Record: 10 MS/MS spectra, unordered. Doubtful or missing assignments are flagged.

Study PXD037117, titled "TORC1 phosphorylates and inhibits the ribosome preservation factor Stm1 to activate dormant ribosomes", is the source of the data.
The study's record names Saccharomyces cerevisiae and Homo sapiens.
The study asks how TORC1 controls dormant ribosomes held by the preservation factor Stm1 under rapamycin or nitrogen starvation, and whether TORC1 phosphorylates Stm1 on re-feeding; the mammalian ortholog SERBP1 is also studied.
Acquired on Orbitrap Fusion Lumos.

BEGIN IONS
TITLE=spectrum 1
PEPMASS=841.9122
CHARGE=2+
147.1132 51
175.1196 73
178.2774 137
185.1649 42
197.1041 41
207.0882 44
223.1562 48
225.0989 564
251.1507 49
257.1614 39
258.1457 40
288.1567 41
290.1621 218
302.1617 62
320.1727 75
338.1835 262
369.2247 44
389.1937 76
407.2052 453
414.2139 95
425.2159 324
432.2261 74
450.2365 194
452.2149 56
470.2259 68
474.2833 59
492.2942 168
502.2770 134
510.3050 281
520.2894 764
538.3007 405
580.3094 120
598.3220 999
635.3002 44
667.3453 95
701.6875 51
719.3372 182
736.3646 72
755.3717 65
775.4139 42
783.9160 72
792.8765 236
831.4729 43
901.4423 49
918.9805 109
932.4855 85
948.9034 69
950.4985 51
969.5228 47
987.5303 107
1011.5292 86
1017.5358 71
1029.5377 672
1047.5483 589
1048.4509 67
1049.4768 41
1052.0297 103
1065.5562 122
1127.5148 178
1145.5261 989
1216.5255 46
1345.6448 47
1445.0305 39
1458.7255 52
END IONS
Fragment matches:
* 147.11 = y1 +K
* 598.32 = y5
* 1145.53 = y10
* 1345.64 = y12 +SI
* 1458.73 = y13 +L
* 225.10 = b2 +HS
* 338.18 = b3 +L
* 425.22 = b4 +S
* 538.30 = b5 +I
* 831.47 = b8 +PPV
* 257.16 = y2-H2O
* 258.15 = y2-NH3
* 580.31 = y5-H2O
* 667.35 = y6-H3PO4
* 950.50 = y9-H3PO4
* 1047.55 = y10-H3PO4
* 1127.51 = y10-H2O
* 207.09 = b2-H2O
* 320.17 = b3-H2O
* 407.21 = b4-H2O
* 520.29 = b5-H2O
* 987.53 = b10-H3PO4
* 197.10 = a2
* 510.31 = a5
* 288.16 = int. SLS
* 452.21 = int. PPEQ
Peptide: HSLSIPPVSS[+79.9663]PPEQK
Match confidence: 0.90
Could also be: HSLSIPPVS[+79.9663]SPPEQK (prob. 0.10)
The fragments leave the site open.
Error: +1.3 ppm
Measured neutral mass: 1681.810 Da

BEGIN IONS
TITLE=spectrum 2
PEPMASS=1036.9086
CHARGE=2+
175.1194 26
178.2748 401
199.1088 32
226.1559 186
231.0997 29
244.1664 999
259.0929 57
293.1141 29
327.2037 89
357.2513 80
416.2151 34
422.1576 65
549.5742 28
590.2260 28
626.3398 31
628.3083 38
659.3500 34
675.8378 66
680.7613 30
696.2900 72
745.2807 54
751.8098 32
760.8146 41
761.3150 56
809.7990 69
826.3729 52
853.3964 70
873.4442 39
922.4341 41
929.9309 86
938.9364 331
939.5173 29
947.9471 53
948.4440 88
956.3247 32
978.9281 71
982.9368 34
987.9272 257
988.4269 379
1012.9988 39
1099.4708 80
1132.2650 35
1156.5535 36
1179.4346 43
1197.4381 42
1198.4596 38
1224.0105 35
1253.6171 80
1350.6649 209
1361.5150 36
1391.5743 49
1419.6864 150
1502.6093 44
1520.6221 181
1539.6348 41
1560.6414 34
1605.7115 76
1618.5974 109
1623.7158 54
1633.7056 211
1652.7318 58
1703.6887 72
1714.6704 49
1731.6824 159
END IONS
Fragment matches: nothing assigned
Peptide: unidentified
Measured neutral mass: 2071.803 Da

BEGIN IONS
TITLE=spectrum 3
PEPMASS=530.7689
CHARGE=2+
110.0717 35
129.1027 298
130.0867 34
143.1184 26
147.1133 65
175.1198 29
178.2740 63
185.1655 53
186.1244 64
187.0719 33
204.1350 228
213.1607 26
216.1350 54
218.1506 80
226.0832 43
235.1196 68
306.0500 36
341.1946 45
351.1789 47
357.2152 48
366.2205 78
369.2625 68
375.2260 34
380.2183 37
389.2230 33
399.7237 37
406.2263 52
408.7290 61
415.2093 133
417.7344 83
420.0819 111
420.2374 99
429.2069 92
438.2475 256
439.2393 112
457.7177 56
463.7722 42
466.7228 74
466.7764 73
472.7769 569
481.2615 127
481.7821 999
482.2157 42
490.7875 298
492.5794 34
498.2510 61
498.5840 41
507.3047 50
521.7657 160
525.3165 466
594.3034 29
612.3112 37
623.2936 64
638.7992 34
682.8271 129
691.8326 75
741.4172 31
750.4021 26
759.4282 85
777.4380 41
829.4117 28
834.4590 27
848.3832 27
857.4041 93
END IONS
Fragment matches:
* 147.11 = y1 +K
* 204.14 = y2 +G
* 341.19 = y3 +H
* 438.25 = y4 +P
* 848.38 = y7 +RSS[+79.9663]
* 213.16 = b2 +LV
* 369.26 = b3 +R
* 623.29 = b5 +SS[+79.9663]
* 857.40 = b7 +PH
* 429.21 = b7 2+
* 457.72 = b8 2+ +G
* 129.10 = y1-H2O
* 130.09 = y1-NH3
* 186.12 = y2-H2O
* 420.24 = y4-H2O
* 594.30 = y6-H3PO4
* 750.40 = y7-H3PO4
* 525.32 = b5-H3PO4
* 759.43 = b7-H3PO4
* 380.22 = b7-H3PO4 2+
* 408.73 = b8-H3PO4 2+
* 185.17 = a2
* 829.41 = a7
* 481.78 = precursor-H3PO4 2+
* 521.77 = precursor-H2O 2+
* 235.12 = int. PH
* 110.07 = immonium H
Peptide: LVRSS[+79.9663]PHGK
Match confidence: 0.90
Could also be: LVRS[+79.9663]SPHGK (prob. 0.10)
The fragments leave the site open.
Error: +0.6 ppm
Measured neutral mass: 1059.523 Da

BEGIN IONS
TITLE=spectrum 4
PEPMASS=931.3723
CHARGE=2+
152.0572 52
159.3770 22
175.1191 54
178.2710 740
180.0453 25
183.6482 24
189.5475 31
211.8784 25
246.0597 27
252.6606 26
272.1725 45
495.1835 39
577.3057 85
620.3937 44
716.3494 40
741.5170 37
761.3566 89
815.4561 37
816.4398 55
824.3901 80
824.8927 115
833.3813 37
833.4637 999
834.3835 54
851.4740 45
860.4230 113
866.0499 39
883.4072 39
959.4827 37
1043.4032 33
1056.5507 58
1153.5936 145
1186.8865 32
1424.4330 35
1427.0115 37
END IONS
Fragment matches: nothing assigned
Peptide: no peptide assigned
Measured neutral mass: 1860.730 Da

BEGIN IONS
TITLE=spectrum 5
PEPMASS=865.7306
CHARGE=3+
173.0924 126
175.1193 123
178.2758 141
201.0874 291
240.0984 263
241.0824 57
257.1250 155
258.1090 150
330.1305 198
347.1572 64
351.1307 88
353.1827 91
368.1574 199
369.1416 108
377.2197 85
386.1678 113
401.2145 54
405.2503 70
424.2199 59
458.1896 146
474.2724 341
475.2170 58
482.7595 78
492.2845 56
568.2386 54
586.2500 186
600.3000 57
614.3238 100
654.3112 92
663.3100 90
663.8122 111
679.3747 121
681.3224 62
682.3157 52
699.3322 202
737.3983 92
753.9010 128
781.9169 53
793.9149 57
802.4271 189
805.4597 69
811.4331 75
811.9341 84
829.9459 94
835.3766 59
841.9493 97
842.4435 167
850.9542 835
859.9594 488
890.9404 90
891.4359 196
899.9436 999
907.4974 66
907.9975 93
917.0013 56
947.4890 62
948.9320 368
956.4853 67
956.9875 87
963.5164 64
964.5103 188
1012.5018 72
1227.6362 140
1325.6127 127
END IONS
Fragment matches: nothing assigned
Peptide: unidentified
Measured neutral mass: 2594.170 Da

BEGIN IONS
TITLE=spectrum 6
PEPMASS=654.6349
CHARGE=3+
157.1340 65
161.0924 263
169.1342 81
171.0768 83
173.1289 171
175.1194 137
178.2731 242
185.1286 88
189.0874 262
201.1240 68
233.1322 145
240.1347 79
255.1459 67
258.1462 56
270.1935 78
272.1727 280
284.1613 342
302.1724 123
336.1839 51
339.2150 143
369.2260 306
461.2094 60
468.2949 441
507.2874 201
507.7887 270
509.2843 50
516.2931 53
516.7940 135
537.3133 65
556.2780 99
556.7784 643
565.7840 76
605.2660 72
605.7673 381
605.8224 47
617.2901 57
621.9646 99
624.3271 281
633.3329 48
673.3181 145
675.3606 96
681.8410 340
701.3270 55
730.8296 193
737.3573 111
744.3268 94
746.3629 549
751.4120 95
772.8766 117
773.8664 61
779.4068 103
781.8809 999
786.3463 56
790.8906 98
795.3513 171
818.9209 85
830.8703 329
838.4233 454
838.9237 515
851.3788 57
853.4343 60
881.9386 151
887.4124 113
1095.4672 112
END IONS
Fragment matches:
* 175.12 = y1 +R
* 272.17 = y2 +P
* 468.29 = y4 +PV
* 673.32 = y11 2+
* 730.83 = y12 2+ +D
* 795.35 = y13 2+ +E
* 830.87 = y14 2+ +A
* 887.41 = y15 2+ +L
* 189.09 = b2 +TS
* 302.17 = b3 +L
* 255.15 = y2-NH3
* 537.31 = y5-H3PO4
* 624.33 = y11-H3PO4 2+
* 681.84 = y12-H3PO4 2+
* 746.36 = y13-H3PO4 2+
* 786.35 = y13-H2O 2+
* 781.88 = y14-H3PO4 2+
* 838.42 = y15-H3PO4 2+
* 881.94 = y16-H3PO4 2+
* 171.08 = b2-H2O
* 284.16 = b3-H2O
* 161.09 = a2
* 157.13 = int. LA-CO
* 173.13 = int. SL-CO
* 185.13 = int. LA
* 201.12 = int. SL
* 838.92 = y15-H3PO4 2+ M+1
Peptide: TSLAEDSC[+57.0215]LGRHS[+79.9663]PVPR
Match confidence: 0.85
Could also be: TSLAEDS[+79.9663]C[+57.0215]LGRHSPVPR (prob. 0.10)
The fragments leave the site open.
Error: +0.1 ppm
Measured neutral mass: 1960.883 Da

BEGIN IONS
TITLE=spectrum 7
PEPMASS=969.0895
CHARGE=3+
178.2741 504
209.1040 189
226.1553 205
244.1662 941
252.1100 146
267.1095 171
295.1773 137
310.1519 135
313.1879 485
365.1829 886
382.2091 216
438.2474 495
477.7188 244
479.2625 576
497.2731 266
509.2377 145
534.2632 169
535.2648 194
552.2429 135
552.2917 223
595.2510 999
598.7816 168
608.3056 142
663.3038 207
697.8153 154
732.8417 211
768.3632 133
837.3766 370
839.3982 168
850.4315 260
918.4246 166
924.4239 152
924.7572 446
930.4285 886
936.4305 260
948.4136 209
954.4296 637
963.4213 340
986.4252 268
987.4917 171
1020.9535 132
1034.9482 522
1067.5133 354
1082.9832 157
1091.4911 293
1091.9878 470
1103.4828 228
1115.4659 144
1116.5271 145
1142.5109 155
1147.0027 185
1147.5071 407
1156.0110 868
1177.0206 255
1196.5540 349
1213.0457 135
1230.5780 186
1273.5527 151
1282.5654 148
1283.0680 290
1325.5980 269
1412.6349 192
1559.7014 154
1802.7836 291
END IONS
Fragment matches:
* 244.17 = y2 +PK
* 595.25 = y5 +PSS[+79.9663]
* 837.38 = y7 +LE
* 1103.48 = y9 +HE
* 552.24 = y9 2+
* 438.25 = b4
* 552.29 = b5 +N
* 768.36 = b7 +SE
* 839.40 = b8 +A
* 954.43 = b9 +D
* 477.72 = b9 2+
* 1067.51 = b10 +L
* 534.26 = b10 2+
* 1196.55 = b11 +E
* 598.78 = b11 2+
* 1325.60 = b12 +E
* 663.30 = b12 2+
* 1412.63 = b13 +S
* 1559.70 = b14 +F
* 1802.78 = b16 +NE
* 1034.95 = b18 2+ +HE
* 1091.49 = b19 2+ +L
* 1156.01 = b20 2+ +E
* 226.16 = y2-H2O
* 313.19 = y3-H3PO4
* 497.27 = y5-H3PO4
* 948.41 = y8-H2O
* 535.26 = b5-NH3
* 697.82 = b13-H2O 2+
* 1082.98 = b19-NH3 2+
* 1147.00 = b20-H2O 2+
* 1147.51 = b20-NH3 2+
* 1282.57 = b23-H3PO4 2+
* 936.43 = precursor-H3PO4 3+
* 963.42 = precursor-NH3 3+
* 209.10 = int. AH
* 252.11 = int. HN
* 267.11 = int. EH
* 310.15 = int. TAH
* 509.24 = int. EHEL
* 1091.99 = b19 2+ M+1
* 1283.07 = b23-H3PO4 2+ M+1
Peptide: KTAHNSEADLEESFNEHELEPSS[+79.9663]PK
Match confidence: 0.98
Error: +0.5 ppm
Measured neutral mass: 2904.247 Da

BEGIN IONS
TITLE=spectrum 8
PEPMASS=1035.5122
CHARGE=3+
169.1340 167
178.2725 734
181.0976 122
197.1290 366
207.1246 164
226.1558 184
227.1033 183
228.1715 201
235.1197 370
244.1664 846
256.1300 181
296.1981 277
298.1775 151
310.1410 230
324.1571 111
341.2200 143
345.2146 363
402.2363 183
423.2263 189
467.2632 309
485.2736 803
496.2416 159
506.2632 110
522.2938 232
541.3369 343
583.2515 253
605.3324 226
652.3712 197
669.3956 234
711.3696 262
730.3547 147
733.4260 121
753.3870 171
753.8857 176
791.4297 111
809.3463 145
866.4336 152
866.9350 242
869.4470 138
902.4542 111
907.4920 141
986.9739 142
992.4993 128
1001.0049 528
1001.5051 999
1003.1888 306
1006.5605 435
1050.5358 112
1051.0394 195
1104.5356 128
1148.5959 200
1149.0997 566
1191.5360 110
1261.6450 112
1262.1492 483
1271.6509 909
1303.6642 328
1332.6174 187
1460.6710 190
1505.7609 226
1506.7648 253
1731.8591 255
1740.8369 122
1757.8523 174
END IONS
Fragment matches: nothing assigned
Peptide: unknown
Measured neutral mass: 3103.515 Da

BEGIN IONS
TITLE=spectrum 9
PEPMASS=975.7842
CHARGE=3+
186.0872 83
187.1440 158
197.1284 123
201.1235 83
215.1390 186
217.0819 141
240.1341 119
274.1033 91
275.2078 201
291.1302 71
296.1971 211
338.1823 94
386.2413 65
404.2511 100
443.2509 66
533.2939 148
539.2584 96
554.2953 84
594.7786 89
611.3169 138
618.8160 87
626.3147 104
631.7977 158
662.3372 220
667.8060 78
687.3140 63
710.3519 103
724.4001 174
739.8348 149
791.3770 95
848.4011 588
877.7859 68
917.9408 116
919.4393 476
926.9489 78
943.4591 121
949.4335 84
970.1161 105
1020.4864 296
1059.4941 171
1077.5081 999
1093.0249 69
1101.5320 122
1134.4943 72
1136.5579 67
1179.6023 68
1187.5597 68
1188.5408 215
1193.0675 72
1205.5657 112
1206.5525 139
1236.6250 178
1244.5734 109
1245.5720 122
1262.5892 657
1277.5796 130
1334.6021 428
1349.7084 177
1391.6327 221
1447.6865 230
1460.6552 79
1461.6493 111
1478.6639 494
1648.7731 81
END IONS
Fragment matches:
* 275.21 = y2 +KK
* 404.25 = y3 +E
* 533.29 = y4 +E
* 662.34 = y5 +E
* 791.38 = y6 +E
* 848.40 = y7 +G
* 919.44 = y8 +A
* 1020.49 = y9 +T
* 1205.57 = y11 +QG
* 1262.59 = y12 +G
* 631.80 = y12 2+
* 1391.63 = y13 +E
* 1478.66 = y14 +S
* 739.83 = y14 2+
* 1648.77 = y16 +GI
* 1101.53 = y21 2+
* 215.14 = b2 +LT
* 443.25 = b4 +VE
* 949.43 = b8
* 1077.51 = b9 +Q
* 539.26 = b9 2+
* 1206.55 = b10 +E
* 1277.58 = b11 +A
* 1334.60 = b12 +G
* 667.81 = b12 2+
* 1447.69 = b13 +I
* 386.24 = y3-H2O
* 1187.56 = y11-H2O
* 1244.57 = y12-H2O
* 1245.57 = y12-NH3
* 687.31 = y13-H2O 2+
* 1460.66 = y14-H2O
* 1461.65 = y14-NH3
* 1093.02 = y21-NH3 2+
* 1193.07 = y23-H3PO4 2+
* 197.13 = b2-H2O
* 296.20 = b3-H2O
* 626.31 = b6-H3PO4
* 1059.49 = b9-H2O
* 1188.54 = b10-H2O
* 1179.60 = b11-H3PO4
* 1236.63 = b12-H3PO4
* 618.82 = b12-H3PO4 2+
* 1349.71 = b13-H3PO4
* 187.14 = a2
* 970.12 = precursor-NH3 3+
* 186.09 = int. GQ
* 201.12 = int. TV
* 217.08 = int. SE
* 274.10 = int. SEG
* 554.30 = int. PKQEA
* 611.32 = int. PKQEAG
Peptide: LTVENS[+79.9663]PKQEAGISEGQGTAGEEEEKK
Match confidence: 0.99
Error: +0.7 ppm
Measured neutral mass: 2924.331 Da

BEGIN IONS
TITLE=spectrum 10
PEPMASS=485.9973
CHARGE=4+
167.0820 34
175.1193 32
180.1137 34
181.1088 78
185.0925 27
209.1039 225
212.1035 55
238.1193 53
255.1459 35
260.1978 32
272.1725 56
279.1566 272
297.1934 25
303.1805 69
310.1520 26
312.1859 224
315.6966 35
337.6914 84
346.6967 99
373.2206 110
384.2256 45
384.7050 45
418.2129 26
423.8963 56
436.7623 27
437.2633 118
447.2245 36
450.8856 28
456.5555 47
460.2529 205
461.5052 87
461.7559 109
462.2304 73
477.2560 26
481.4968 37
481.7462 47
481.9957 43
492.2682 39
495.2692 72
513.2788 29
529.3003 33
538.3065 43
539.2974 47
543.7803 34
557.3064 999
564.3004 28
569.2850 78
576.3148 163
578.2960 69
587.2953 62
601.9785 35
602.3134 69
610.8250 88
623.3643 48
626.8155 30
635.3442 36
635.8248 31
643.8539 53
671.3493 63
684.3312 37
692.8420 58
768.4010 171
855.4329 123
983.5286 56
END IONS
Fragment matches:
* 175.12 = y1 +R
* 272.17 = y2 +P
* 373.22 = y3 +T
* 460.25 = y4 +S
* 557.31 = y5 +P
* 279.16 = y5 2+
* 671.35 = y6 +N
* 768.40 = y7 +P
* 384.71 = y7 2+
* 855.43 = y8 +S
* 983.53 = y9 +K
* 492.27 = y9 2+
* 576.31 = y11 2+ +PA
* 578.30 = y16 3+
* 601.98 = y17 3+ +A
* 209.10 = b2 +HA
* 310.15 = b3 +T
* 495.27 = b5 +GK
* 623.36 = b6 +K
* 312.19 = b6 2+
* 543.78 = b10 2+
* 587.30 = b11 2+ +S
* 635.82 = b12 2+ +P
* 692.84 = b13 2+ +N
* 462.23 = b13 3+
* 255.15 = y2-NH3
* 539.30 = y5-H2O
* 610.83 = y12-H3PO4 2+
* 477.26 = b5-H2O
* 303.18 = b6-H2O 2+
* 346.70 = b7-H3PO4 2+
* 538.31 = b11-H3PO4 2+
* 626.82 = b12-H2O 2+
* 643.85 = b13-H3PO4 2+
* 684.33 = b13-NH3 2+
* 181.11 = a2
* 461.51 = precursor-H3PO4 4+
* 481.50 = precursor-H2O 4+
* 481.75 = precursor-NH3 4+
* 167.08 = int. SP-H2O
* 185.09 = int. SP
* 212.10 = int. PN
* 297.19 = int. PAK
* 384.23 = int. PAKS
* 461.76 = precursor-H3PO4 4+ M+1
* 482.00 = precursor-NH3 4+ M+1
* 602.31 = y17 3+ M+1
Peptide: HATGKKS[+79.9663]PAKSPNPSTPR
Match confidence: 0.99
Error: -1.5 ppm
Measured neutral mass: 1939.960 Da